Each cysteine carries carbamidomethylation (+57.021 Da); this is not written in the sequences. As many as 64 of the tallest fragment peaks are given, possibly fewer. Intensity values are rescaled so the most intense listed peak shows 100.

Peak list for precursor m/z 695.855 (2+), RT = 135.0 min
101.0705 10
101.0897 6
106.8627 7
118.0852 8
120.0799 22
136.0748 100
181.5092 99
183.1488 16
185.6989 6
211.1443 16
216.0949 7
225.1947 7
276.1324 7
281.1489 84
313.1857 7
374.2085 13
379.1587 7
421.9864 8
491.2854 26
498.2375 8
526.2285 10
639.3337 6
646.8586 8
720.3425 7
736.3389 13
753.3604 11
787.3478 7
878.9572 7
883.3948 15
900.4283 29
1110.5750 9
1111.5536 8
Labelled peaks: imm. Q 101.0705; y1 118.0852; imm. F 120.0799; imm. Y 136.0748; internal PI-CO 183.1488; internal PI 211.1443; internal QF 276.1324; y2 281.1489; internal PIY 374.2085; b3 379.1587; y4 491.2854; a4 498.2375; b4 526.2285; b6-NH3 736.3389; b6 753.3604; b7-NH3 883.3948; b7 900.4283; b9 1110.5750
Ranking: {"YSQFINFPIYV": 0.99}
PTMs: none
Formula: C70H95N13O17
Explained intensity: 68%
Bonds covered: 6 of 10
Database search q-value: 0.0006
Organism: Homo sapiens
Peptide ends: one end was not made by the enzyme
Order taken from the database: Y1-Q3, I5-N6, P8-I9

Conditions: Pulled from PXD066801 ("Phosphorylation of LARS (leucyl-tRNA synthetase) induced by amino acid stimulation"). Source species: Homo sapiens. Experimental condition: strain: HEK293T; material: cells; genotype: overexpression of FLAG-tagged LARS; extract: anti-FLAG affinity purification, in-gel digest of LARS band. Protease for the digest: trypsin. MS/MS acquired on Orbitrap Eclipse.